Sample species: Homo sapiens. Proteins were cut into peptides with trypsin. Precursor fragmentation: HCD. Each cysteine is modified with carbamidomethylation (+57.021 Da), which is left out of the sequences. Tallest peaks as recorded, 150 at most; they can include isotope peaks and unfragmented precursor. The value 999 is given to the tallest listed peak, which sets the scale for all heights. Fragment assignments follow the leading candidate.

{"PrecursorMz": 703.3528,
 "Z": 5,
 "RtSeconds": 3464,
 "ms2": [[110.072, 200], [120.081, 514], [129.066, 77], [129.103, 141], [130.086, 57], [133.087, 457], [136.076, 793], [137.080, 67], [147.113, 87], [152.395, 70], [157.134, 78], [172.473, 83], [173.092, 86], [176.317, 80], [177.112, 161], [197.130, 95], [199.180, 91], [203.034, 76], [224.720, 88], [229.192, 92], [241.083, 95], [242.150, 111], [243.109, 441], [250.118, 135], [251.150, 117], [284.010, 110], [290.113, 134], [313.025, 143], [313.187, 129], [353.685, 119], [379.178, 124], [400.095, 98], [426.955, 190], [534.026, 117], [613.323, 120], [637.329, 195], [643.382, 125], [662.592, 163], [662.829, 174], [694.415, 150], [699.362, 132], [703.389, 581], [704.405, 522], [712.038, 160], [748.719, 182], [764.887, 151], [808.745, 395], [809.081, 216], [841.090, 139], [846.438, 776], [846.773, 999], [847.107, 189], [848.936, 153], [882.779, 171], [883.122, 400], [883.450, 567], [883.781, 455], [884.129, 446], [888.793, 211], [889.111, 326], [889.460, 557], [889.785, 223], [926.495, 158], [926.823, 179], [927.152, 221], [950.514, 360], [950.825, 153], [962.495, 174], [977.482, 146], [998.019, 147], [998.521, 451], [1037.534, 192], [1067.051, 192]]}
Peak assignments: 147.113 = y1+; 1037.534 = y9+; 637.329 = y11++; 848.936 = y14++; 962.495 = y16++; 998.019 = y17++; 888.793 = y22+++; 926.495 = y23+++; 129.066 = b2+; 243.109 = b3+; 129.103 = y1-H2O+; 130.086 = y1-NH3+; 313.187 = int ALQ; 110.072 = H immonium; 120.081 = F immonium; 136.076 = Y immonium; 137.080 = Y immonium isotope; 926.823 = y23+++ isotope; 927.152 = y23+++ 2nd isotope; 998.521 = y17++ isotope
Best candidate: AGNYEEALQLYQHAVQYFLHVVKYEAQGDK picked at isotope +1 (confidence 90%)
Modifications: none
Formula: C161H235N41O48
Matched intensity: 27%
Observed mass: 3511.728 Da (M+1 peak)
Stretches of unproven order: A1-G2, Y4-A7, Q9-H13, V15-Q16, Y17-L19, H20-V21, V22-D29